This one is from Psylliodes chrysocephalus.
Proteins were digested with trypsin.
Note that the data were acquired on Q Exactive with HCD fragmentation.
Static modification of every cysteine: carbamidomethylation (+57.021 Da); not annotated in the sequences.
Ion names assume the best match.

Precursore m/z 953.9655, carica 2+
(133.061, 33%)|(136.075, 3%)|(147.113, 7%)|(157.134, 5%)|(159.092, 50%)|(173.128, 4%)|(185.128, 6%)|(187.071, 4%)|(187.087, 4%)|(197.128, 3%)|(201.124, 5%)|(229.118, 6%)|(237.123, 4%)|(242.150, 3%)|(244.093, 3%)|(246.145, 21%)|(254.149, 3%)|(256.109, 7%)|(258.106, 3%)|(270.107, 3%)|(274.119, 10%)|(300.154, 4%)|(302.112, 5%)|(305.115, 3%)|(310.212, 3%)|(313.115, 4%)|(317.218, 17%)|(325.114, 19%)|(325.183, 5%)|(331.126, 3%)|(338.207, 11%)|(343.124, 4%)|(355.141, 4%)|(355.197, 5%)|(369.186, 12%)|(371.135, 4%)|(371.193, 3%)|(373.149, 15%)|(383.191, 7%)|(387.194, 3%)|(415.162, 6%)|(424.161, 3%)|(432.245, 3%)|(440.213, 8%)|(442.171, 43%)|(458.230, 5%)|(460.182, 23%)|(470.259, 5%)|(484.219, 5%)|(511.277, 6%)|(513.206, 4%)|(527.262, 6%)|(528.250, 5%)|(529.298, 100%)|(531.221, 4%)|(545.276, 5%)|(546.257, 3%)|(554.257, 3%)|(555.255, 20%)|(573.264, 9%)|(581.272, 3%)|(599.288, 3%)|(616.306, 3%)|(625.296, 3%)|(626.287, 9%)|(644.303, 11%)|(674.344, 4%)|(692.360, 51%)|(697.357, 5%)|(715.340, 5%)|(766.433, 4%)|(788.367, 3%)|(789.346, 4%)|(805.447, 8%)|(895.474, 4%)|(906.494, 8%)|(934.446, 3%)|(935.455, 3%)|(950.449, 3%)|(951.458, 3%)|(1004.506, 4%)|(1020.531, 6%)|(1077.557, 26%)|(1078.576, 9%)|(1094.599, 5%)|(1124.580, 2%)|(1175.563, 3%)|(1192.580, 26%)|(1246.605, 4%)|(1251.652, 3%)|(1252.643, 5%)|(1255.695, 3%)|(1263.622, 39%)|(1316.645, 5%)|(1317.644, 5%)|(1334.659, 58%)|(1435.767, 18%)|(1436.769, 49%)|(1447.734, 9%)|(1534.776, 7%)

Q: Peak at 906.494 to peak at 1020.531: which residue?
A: That is a gap of 114.037, so it matches asparagine (N) (residue mass 114.043).

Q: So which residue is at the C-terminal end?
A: K, that is, lysine.

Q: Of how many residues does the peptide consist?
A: Number of residues: 18.

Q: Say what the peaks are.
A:
- 147.113: y1 +K
- 317.218: y3 +GL
- 432.245: y4 +D
- 529.298: y5 +P
- 692.360: y6 +Y
- 805.447: y7 +I
- 906.494: y8 +T
- 1020.531: y9 +N
- 1077.557: y10 +G
- 1192.580: y11 +D
- 1263.622: y12 +A
- 1334.659: y13 +A
- 1447.734: y14 +I
- 1534.776: y15 +S
- 187.071: b2 +AD
- 373.149: b3 +W
- 460.182: b4 +S
- 573.264: b5 +I
- 644.303: b6 +A
- 715.340: b7 +A
- 674.344: y6-H2O
- 1175.563: y11-NH3
- 1246.605: y12-NH3
- 1316.645: y13-H2O
- 1317.644: y13-NH3
- 355.141: b3-H2O
- 442.171: b4-H2O
- 555.255: b5-H2O
- 626.287: b6-H2O
- 616.306: a6
- 157.134: internal IA-CO
- 173.128: internal SI-CO
- 185.128: internal IA
- 201.124: internal SI
- 244.093: internal ADG
- 256.109: internal WS-H2O
- 258.106: internal AAD
- 270.107: internal PDG
- 274.119: internal WS
- 302.112: internal DW
- 371.193: internal IAAD
- 383.191: internal PDGL
- 136.075: imm Y
- 159.092: imm W

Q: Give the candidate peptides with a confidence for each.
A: ADWSIAADGNTIYPDGLK (0.99)

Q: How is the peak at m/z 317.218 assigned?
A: m/z 317.218 is labelled y3, which refers to the last 3 residues (GLK), charge 1+.

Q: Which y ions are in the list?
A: y1, y3, y4, y5, y6, y7, y8, y9, y10, y11, y12, y13, y14 and y15.